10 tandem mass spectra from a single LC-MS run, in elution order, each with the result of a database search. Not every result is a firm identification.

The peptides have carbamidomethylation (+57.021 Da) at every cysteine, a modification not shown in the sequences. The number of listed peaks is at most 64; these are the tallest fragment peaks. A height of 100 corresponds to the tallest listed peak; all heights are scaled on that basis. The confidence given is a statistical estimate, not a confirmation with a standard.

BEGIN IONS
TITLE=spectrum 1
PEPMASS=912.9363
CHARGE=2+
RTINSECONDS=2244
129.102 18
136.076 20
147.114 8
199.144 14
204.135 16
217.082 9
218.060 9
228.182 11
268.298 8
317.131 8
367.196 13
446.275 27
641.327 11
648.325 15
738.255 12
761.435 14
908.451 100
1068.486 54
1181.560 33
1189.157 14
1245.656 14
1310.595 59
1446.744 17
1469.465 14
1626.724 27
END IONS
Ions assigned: imm. Y = 136.076 | b2 = 199.144 | int GC = 218.060 | int VGC = 317.131 | y4 = 446.275 | y6 = 648.325 | y8 = 908.451 | y9 = 1068.486 | y10 = 1181.560 | y11 = 1310.595 | y14 = 1626.724
Leading candidate: VVGCVELCPYSN[+0.9840]GLTR (prob. 90%)
Error: +1.9 ppm | Organism: Anaerostipes caccae

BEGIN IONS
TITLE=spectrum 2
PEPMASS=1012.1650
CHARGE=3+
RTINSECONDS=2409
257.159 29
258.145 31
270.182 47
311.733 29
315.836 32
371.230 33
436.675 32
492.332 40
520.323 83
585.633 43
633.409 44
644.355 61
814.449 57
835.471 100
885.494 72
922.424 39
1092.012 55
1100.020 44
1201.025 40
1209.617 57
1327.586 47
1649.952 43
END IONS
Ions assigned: y2-H2O = 257.159 | y2-NH3 = 258.145 | b3 = 270.182 | a5 = 492.332 | b5 = 520.323 | b6 = 633.409 | b8 = 835.471 | y20^2 = 1100.020 | y22^2 = 1201.025
Leading candidate: IGVIHISDPSEGSGYTYTHDQGIIAM[+15.9949]QK picked at isotope +1 (prob. 45%); else IGVIHISDPSEGSGYTYTH[+15.9949]DQGIIAMQK picked at isotope +1 (prob. 10%); else IGVIHISDP[+15.9949]SEGSGYTYTHDQGIIAMQK picked at isotope +1 (prob. 5%)
The peaks do not settle the modification site.

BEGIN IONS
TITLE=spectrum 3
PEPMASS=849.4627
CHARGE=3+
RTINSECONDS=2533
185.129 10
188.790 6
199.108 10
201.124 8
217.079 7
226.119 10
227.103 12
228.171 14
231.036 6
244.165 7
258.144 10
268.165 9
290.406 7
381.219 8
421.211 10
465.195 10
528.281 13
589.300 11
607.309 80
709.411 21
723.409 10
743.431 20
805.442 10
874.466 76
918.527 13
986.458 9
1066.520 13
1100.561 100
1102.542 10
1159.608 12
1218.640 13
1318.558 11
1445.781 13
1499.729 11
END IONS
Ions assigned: int AI = 185.129 | int PE-CO = 199.108 | int PE = 227.103 | b2 = 228.171 | int PGI = 268.165 | y3 = 381.219 | int TYEA = 465.195 | y5-H2O = 589.300 | y5 = 607.309 | b13^2 = 723.409 | b7 = 805.442 | y8 = 874.466 | b8 = 918.527 | y10 = 1100.561 | y21^2 = 1159.608 | b13 = 1445.781 | y14 = 1499.729
Leading candidate: VKTYEAIIKGDNIPEPGIPESFK picked at isotope +1 (prob. 90%)
Organism: Anaerostipes caccae

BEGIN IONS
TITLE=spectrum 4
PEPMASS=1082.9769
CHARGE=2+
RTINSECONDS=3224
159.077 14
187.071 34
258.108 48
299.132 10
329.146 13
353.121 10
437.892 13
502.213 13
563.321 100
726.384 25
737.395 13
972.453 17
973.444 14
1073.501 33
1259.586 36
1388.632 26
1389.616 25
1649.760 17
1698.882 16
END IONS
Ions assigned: a2 = 159.077 | b2 = 187.071 | b3 = 258.108 | b4 = 329.146 | y5 = 563.321 | y6 = 726.384 | y8 = 972.453 | y9 = 1073.501 | y10 = 1259.586 | y11 = 1388.632 | y13 = 1649.760
Leading candidate: DAAAGENFEWTDMYPTFAK picked at isotope +1 (prob. 99%)
Organism: Anaerostipes caccae

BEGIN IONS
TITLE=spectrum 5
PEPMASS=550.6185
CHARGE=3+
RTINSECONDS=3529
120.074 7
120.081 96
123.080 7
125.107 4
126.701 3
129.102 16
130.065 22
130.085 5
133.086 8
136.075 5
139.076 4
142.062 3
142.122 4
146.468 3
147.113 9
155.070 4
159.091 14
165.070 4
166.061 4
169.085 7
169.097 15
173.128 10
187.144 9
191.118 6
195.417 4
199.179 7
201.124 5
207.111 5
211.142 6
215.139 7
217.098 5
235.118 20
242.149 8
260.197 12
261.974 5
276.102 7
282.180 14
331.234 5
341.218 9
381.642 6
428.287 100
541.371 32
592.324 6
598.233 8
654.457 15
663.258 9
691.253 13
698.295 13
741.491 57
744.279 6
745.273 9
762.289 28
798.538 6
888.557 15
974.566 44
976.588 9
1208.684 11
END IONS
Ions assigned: imm. F = 120.081 | y1-H2O = 129.102 | y1-NH3 = 130.085 | y1 = 147.113 | imm. W = 159.091 | int PA = 169.097 | int SI-CO = 173.128 | int SI = 201.124 | int IP = 211.142 | y2 = 260.197 | b2 = 276.102 | int IPA = 282.180 | y3 = 331.234 | y4 = 428.287 | y5 = 541.371 | y6 = 654.457 | a6 = 663.258 | b6 = 691.253 | b7-CH4SO = 698.295 | y7 = 741.491 | b7-H2O = 744.279 | b7 = 762.289 | y8 = 888.557
Leading candidate: M[+15.9949]QN[+0.9840]GGWAFSIIPAIK (prob. 90%)
Error: +3.2 ppm | Organism: Anaerostipes caccae

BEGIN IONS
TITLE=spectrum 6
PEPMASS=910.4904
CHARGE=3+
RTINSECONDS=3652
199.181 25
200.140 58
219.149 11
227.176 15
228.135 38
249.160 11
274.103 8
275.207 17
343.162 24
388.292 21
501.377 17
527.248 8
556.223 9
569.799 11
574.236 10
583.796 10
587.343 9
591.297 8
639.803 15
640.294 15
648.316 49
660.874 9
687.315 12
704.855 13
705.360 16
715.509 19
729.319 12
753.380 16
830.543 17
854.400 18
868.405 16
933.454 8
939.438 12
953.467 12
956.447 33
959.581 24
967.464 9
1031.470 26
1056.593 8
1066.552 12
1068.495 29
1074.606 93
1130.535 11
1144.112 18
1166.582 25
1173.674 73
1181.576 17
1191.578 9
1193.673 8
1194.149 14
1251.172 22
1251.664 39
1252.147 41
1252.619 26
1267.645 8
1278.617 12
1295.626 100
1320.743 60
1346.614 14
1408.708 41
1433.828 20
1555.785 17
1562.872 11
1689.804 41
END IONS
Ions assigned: int II-CO = 199.181 | a2 = 200.140 | int II = 227.176 | b2 = 228.135 | y2 = 275.207 | b3 = 343.162 | y3 = 388.292 | y4 = 501.377 | b9^2 = 527.248 | b10^2 = 583.796 | y10^2 = 587.343 | b11-NH3^2 = 639.803 | b11^2 = 648.316 | y11^2 = 660.874 | b12^2 = 704.855 | b12^2+i = 705.360 | y6 = 715.509 | y7 = 830.543 | b8 = 956.447 | y8 = 959.581 | y9-H2O = 1056.593 | y9 = 1074.606 | y19^2 = 1144.112 | b10 = 1166.582 | y10 = 1173.674 | y21^2 = 1251.172 | y21^2+i = 1251.664 | b11 = 1295.626 | y11 = 1320.743 | b12 = 1408.708 | y12 = 1433.828 | b13 = 1555.785 | y13 = 1562.872
Leading candidate: NLDVNERDPLEIFVDEDTIILKK picked at isotope +1 (prob. 99%)
Organism: Anaerostipes caccae

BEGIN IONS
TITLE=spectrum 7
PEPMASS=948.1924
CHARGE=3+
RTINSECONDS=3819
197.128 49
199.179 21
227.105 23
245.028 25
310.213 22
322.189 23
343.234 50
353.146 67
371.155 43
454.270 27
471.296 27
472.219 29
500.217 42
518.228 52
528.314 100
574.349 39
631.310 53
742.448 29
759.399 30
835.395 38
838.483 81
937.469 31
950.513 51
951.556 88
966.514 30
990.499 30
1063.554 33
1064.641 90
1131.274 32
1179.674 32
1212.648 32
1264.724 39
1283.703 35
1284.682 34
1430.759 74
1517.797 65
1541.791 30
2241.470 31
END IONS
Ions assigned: y3 = 343.234 | y4-NH3 = 454.270 | y4 = 471.296 | b11-H2O^2 = 574.349 | y7 = 742.448 | b8 = 838.483 | b9 = 951.556 | b10 = 1064.641 | y11 = 1212.648 | y12 = 1283.703 | y23-H2O^2 = 1284.682 | y13 = 1430.759
Leading candidate: AAIRPDTILITVM[+15.9949]FANNEIGTIQPVK picked at isotope +1 (prob. 90%)
Organism: Anaerostipes caccae

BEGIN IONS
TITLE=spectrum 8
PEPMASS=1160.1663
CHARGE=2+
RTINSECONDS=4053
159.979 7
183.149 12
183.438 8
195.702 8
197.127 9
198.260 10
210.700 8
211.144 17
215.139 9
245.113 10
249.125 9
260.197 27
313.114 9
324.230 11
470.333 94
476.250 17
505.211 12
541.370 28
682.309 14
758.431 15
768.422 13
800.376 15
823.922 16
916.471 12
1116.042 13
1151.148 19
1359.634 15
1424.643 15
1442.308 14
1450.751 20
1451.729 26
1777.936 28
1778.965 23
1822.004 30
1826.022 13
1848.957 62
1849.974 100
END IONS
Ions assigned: int PL-CO = 183.149 | int TL-H2O = 197.127 | int PL = 211.144 | int TL = 215.139 | b2 = 249.125 | y2 = 260.197 | int PLL = 324.230 | y4 = 470.333 | b4 = 476.250 | y5 = 541.370 | b15-H2O^2 = 823.922 | b17-NH3^2 = 916.471 | precursor-NH3^2 = 1151.148 | b13 = 1450.751 | b16 = 1777.936 | y17-NH3 = 1826.022 | b17 = 1848.957 | b17+i = 1849.974
Leading candidate: FTLNFTGAVIRDDLTIAPLLK picked at isotope +1 (prob. 90%)
Organism: Anaerostipes caccae

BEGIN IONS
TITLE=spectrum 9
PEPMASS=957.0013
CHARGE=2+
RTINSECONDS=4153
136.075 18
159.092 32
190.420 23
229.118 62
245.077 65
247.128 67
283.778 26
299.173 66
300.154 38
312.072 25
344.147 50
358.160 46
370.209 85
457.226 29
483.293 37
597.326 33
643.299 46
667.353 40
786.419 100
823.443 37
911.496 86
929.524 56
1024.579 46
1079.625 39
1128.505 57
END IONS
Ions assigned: y2-H2O = 229.118 | int DE = 245.077 | y2 = 247.128 | b3 = 299.173 | int LGE = 300.154 | int DEV = 344.147 | int EID = 358.160 | b4 = 370.209 | y4-H2O = 457.226 | b5 = 483.293 | b9 = 911.496 | b10 = 1024.579
Leading candidate: ALNALNSQVLGEIDEVLD (prob. 90%)
Error: +4.8 ppm | Organism: Anaerostipes caccae | Peptide ends: one end was not made by the enzyme

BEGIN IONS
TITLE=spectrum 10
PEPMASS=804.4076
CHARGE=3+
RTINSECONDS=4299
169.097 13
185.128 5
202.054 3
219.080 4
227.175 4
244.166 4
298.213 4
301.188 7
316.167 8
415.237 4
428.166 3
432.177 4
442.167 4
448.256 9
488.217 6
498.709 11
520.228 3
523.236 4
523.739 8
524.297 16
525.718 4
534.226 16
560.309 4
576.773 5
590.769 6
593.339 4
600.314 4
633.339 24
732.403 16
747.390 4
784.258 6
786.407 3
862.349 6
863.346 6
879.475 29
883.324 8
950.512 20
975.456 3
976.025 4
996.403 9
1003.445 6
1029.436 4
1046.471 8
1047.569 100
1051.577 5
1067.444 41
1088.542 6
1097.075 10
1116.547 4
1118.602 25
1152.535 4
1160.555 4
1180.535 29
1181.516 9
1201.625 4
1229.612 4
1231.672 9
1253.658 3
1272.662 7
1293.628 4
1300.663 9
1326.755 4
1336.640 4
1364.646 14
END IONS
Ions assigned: int AP = 169.097 | int IA = 185.128 | b2 = 219.080 | int IL = 227.175 | y2 = 244.166 | int IAI = 298.213 | y3 = 301.188 | int PAF = 316.167 | int PAFV = 415.237 | y4 = 448.256 | int PAFVGQ = 600.314 | y6 = 633.339 | y7 = 732.403 | b7 = 784.258 | y8 = 879.475 | b8 = 883.324 | y9 = 950.512 | b9 = 996.403 | b10-CH4SO = 1003.445 | y10 = 1047.569 | b10 = 1067.444 | y21-NH3^2 = 1088.542 | y21^2 = 1097.075 | y11 = 1118.602 | a11 = 1152.535 | b11 = 1180.535 | b12-CH4SO = 1229.612 | y12 = 1231.672 | b12 = 1293.628 | b13 = 1364.646
Leading candidate: AM[+15.9949]NEGNEVIAILAPAFVGQFGPK with a sodium ion in place of a proton (+21.982 Da) (unlocalised) (prob. 90%)
Organism: Anaerostipes caccae

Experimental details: Species in the dataset: Anaerostipes caccae and Pseudoramibacter alactolyticus. Proteomics of the chain-elongating bacteria Pseudoramibacter alactolyticus and Anaerostipes caccae grown on lactate with added acetate. For P. alactolyticus, the effect of leaving out acetate on the soluble proteome was also tested by comparing cultures grown on lactate with and without acetate. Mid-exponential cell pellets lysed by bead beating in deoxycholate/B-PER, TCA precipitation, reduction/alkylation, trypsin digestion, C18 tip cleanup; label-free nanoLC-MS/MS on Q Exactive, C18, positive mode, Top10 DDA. Conditions of this sample: material: cells; time: mid-exponential phase. Protease: trypsin. Recorded with HCD fragmentation (instrument: Q Exactive).